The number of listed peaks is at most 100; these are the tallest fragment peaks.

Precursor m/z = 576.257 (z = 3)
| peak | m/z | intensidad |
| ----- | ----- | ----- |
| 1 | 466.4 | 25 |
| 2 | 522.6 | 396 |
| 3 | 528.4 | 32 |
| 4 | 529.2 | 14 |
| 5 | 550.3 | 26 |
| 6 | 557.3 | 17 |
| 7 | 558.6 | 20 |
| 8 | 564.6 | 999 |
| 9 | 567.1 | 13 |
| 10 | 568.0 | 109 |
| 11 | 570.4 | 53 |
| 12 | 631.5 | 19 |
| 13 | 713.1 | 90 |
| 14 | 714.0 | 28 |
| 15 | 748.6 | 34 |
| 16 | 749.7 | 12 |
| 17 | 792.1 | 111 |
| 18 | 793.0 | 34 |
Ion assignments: 466.4 = b5; 528.4 = y14+++; 570.4 = p-H2O+++; 713.1 = y12++; 748.6 = y13++; 792.1 = y14++
Top hit: GSSAYDAFEADDIHTK, 0.90
Calculated monoisotopic mass: 1725.7482 Da | Observed mass: 1725.749 Da

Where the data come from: The sample was taken from Eubacterium limosum. Experimental condition: strain: ATCC 8486; material: cells; medium: defined medium with 50 mM proline betaine; treatment: growth substrate proline betaine. Proteolytic enzyme: trypsin. MS/MS acquired on Orbitrap Fusion. Fragment m/z values are accurate only to about 0.5.